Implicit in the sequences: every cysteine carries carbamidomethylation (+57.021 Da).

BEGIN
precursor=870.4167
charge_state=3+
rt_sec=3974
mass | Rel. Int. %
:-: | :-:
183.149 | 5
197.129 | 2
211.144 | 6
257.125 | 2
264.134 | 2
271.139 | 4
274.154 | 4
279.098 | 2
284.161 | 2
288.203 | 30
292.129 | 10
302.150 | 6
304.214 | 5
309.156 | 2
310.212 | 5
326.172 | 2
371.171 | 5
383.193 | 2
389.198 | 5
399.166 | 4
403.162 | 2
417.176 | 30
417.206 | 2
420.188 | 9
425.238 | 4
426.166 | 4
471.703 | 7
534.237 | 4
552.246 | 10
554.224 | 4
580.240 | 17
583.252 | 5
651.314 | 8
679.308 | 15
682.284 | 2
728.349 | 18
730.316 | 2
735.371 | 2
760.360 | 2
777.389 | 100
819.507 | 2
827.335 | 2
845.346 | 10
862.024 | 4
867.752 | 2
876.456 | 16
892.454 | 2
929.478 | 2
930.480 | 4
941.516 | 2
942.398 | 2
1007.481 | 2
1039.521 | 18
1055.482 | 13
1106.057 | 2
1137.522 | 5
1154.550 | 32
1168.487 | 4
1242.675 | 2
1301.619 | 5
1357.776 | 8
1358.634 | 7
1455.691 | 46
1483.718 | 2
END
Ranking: {"YQQYFDPLVPGFDYVPYNDIR": "99%"}
Modifications: none; Monoisotopic mass: 2608.2274 Da; Precursor error: +0.3 ppm; Explained intensity: 83%; Bonds covered: 15 of 20; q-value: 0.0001; Source protein: Acetylornithine aminotransferase (argD, P73133); Taxon: Synechocystis sp.; Measured neutral mass: 2608.228 Da; Order not fixed by the main ion series: Y1-Q2, P16-D19, I20-R21
Matched peaks: int PL-CO = 183.149, int VP = 197.129, int PL = 211.144, int QQ = 257.125, a_2 = 264.134, int DY = 279.098, y_2 = 288.203, b_2 = 292.129, int PGF = 302.150, int PLV = 310.212, int DPL = 326.172, y_6^2 = 389.198, b_3-NH3 = 403.162, int PGFD = 417.176, b_3 = 420.188, int DPLV = 425.238, int YFD = 426.166, int QYFD = 554.224, int PGFDY = 580.240, b_4 = 583.252, y_10^2 = 651.314, int PGFDYV = 679.308, y_12^2 = 728.349, b_5 = 730.316, y_6-NH3 = 760.360, y_6 = 777.389, b_6-H2O = 827.335, b_6 = 845.346, y_7 = 876.456, b_7 = 942.398, y_8 = 1039.521, b_8 = 1055.482, b_9-NH3 = 1137.522, b_9 = 1154.550, y_10 = 1301.619, y_11 = 1358.634, b_12 = 1455.691

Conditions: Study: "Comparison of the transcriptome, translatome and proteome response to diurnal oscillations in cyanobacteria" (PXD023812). Sample origin: Synechocystis sp. PCC 6803 substr. GT-I. Recorded for this sample: strain: PCC 6803 substrain GT-I; material: cells; medium: BG-11; setting: turbidostat photobioreactor, artificial day-night light regime, 7% CO2. The enzyme used for digestion was trypsin. Instrument = Q Exactive HF; fragmentation = HCD.